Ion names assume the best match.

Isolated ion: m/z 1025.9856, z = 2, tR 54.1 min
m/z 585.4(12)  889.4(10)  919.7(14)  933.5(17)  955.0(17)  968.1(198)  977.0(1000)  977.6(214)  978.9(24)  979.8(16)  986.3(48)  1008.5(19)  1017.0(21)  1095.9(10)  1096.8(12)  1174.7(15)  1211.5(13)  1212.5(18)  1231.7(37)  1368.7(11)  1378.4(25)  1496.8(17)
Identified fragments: y12 1231.7, b4-H3PO4 585.4, parent-H3PO4 2+ 977.0, parent-H2O 2+ 1017.0
Interpretation: [+229.1629]-TGS[+79.9663]QHGPQNAAAATFQR
Conf.: low, 55%
Lower-ranked matches: [+229.1629]-T[+79.9663]GSQHGPQNAAAATFQR (very low, 35%)
Too few site-determining ions to place the modification firmly.
Protein match: Catenin delta-2 (Ctnnd2, O35927); Precursor neutral mass: 2049.957 Da

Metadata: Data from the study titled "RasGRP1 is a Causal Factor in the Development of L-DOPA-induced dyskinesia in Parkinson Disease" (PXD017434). The sample derives from Mus musculus. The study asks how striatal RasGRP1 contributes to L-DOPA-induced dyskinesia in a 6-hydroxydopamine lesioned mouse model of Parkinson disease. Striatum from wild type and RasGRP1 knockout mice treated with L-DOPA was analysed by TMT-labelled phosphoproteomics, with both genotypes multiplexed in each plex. Conditions of this sample: material: striatum; treatment: L-DOPA; extract: phosphopeptide enrichment (Fe-NTA). Peptides were generated by digestion with trypsin. The mass spectrometer used was Orbitrap Fusion, with CID as the fragmentation method. Fragments were measured at unit resolution, so match them within 0.5 m/z.